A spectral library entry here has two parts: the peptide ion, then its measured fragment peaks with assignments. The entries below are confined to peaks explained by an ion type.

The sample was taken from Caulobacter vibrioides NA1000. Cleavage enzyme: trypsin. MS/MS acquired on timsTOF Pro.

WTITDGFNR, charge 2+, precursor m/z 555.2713
(709.328 : 999) y6, (822.407 : 959) y7, (923.454 : 651) y8, (493.251 : 388) y4, (608.281 : 302) y5, (288.131 : 216) b2, (546.271 : 105) prec-H2O++, (383.211 : 104) b3-H2O,
(411.714 : 94) y7++, (436.229 : 71) y3, (905.437 : 71) y8-H2O, (355.167 : 67) y6++, (270.123 : 58) b2-H2O, (617.289 : 58) b5
Reliability: very strong, 99%

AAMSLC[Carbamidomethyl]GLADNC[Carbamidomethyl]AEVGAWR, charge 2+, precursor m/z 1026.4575
(2051.913 : 999) prec, (489.255 : 248) y4, (634.266 : 121) b6, (588.329 : 107) y5, (1177.509 : 105) y10, (804.371 : 84) b8, (1909.841 : 73) y17, (1578.687 : 66) y14,
(717.368 : 64) y6, (616.257 : 62) b6-H2O, (456.231 : 60) b5-H2O, (875.414 : 59) b9, (361.199 : 57) y2, (474.236 : 57) b5, (948.445 : 50) y8, (1691.771 : 50) y15,
(1418.653 : 45) y13, (788.404 : 44) y7, (786.358 : 43) b8-H2O, (1062.490 : 41) y9, (857.395 : 39) b9-H2O, (776.379 : 34) a8, (889.904 : 32) y16++, (343.144 : 30) b4-H2O,
(691.296 : 28) b7, (432.233 : 23) y3, (663.301 : 21) a7, (1104.486 : 20) b11, (990.442 : 18) b10, (361.157 : 16) b4, (331.147 : 16) internal LC[Carbamidomethyl]G, (1045.459 : 16) y9-NH3
Reliability: very strong, 99%

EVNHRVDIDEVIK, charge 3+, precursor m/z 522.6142
(701.373 : 999) b12-H2O++, (1207.584 : 400) b10, (531.259 : 169) b9-NH3++, (831.461 : 162) y7, (1189.562 : 152) b10-H2O, (669.365 : 118) y11++, (832.406 : 102) b7-H2O, (530.762 : 98) b9-H2O++,
(539.767 : 96) b9++, (603.333 : 94) y5, (457.234 : 65) internal IDEV, (417.204 : 60) b7-NH3++, (416.707 : 58) b7-H2O++, (653.827 : 51) b11++
Reliability: very strong, 98%